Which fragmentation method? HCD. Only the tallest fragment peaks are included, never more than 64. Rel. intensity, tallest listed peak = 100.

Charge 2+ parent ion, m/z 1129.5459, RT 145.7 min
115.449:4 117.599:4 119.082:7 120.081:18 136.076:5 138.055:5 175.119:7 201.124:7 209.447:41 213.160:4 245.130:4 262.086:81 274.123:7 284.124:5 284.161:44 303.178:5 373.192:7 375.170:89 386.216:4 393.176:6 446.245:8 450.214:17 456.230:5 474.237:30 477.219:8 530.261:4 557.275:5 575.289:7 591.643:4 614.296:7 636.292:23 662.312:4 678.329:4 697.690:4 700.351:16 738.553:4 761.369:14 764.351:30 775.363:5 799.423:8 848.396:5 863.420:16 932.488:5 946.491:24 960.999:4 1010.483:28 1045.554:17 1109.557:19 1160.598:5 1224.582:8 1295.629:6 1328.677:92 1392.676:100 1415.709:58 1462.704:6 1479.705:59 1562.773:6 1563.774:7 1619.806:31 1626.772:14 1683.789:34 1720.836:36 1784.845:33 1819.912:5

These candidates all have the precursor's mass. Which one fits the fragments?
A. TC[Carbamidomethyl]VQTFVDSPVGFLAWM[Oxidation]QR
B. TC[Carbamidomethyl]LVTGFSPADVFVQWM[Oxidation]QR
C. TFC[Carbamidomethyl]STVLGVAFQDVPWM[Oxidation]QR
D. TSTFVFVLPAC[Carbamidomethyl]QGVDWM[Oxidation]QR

Candidate B: TC[Carbamidomethyl]LVTGFSPADVFVQWM[Oxidation]QR.

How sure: 99%
What each peak is: y11 = 1392.676, y11-64 = 1328.677, b3 = 375.170, b2 = 262.086, y12 = 1479.705, y12-64 = 1415.709, y15-64 = 1720.836, y14 = 1683.789, y15 = 1784.845, y14-64 = 1619.806, b4 = 474.237, y5 = 764.351, y7 = 1010.483, y7-64 = 946.491, y4 = 636.292, y8 = 1109.557, immonium F = 120.081, y8-64 = 1045.554, y3 = 450.214, y6 = 863.420, y5-64 = 700.351, y13 = 1626.772, b7-18 = 761.369, a4 = 446.245, y9 = 1224.582, y6-64 = 799.423, y1 = 175.119, internal-C[Carbamidomethyl]L = 274.123, b5 = 575.289, internal-C[Carbamidomethyl]LV = 373.192, y13-64 isotope = 1563.774, internal-VT = 201.124, b6-18 = 614.296, internal-TGFS = 393.176, y13-64 = 1562.773, y10 = 1295.629, b5-18 = 557.275, y16-64 = 1819.912, b4-18 = 456.230, y2 = 303.178, internal-PAD = 284.124, b8-18 = 848.396, y3-64 = 386.216, internal-LV = 213.160, internal-PADVF = 530.261